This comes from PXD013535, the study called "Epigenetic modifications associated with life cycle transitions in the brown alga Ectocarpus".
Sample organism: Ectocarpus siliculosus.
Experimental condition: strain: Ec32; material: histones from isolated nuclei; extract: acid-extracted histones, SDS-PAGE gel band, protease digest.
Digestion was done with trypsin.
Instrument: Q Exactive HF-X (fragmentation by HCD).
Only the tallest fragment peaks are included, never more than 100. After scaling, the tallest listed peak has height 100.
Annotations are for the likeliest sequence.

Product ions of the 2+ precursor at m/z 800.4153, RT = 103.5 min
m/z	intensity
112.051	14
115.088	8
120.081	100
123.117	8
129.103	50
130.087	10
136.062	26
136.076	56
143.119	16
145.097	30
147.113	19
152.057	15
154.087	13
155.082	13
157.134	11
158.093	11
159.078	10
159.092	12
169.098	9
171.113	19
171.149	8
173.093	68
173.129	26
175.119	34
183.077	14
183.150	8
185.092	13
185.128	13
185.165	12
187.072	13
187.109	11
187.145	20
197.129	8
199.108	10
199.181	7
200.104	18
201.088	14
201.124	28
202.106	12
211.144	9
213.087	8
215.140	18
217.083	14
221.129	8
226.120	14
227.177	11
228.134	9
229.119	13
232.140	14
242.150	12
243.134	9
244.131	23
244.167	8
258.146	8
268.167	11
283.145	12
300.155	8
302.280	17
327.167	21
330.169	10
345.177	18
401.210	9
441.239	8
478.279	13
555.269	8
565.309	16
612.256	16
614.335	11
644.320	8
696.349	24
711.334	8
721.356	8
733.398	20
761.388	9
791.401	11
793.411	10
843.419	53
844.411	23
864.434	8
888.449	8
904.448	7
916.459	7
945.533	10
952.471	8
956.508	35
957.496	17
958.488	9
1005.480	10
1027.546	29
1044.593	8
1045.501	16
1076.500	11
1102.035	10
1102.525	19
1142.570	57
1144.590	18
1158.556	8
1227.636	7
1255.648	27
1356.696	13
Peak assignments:
ion	m/z
y1 +R	175.119
y2 +G	232.140
y4 +FV	478.279
y5 +S	565.309
y6 +M	696.349
y7 +F	843.419
y8 +L	956.508
y9 +A	1027.546
y10 +D	1142.570
y11 +L	1255.648
y12 +T	1356.696
b2 +TA	173.093
b3 +A	244.131
b4 +T	345.177
b7 +LDA	644.320
y1-NH3	158.093
b2-H2O	155.082
b3-H2O	226.120
b4-H2O	327.167
a2	145.097
precursor-H2O^2	791.401
internal-LDA	300.155
internal-TLD	330.169
F immonium	120.081
Possible peptides:
* TAATLDALFMSFVGR (prob. 0.99)
Chemical formula: C72H114N18O21S
Theoretical neutral mass: 1598.8127 Da
Precursor mass error: +2.1 ppm
Share of listed intensity explained: 39%
Cleavages seen: 12 of 14
Neutral mass: 1598.816 Da
Residues the ladder does not order: T1-A2, F12-V13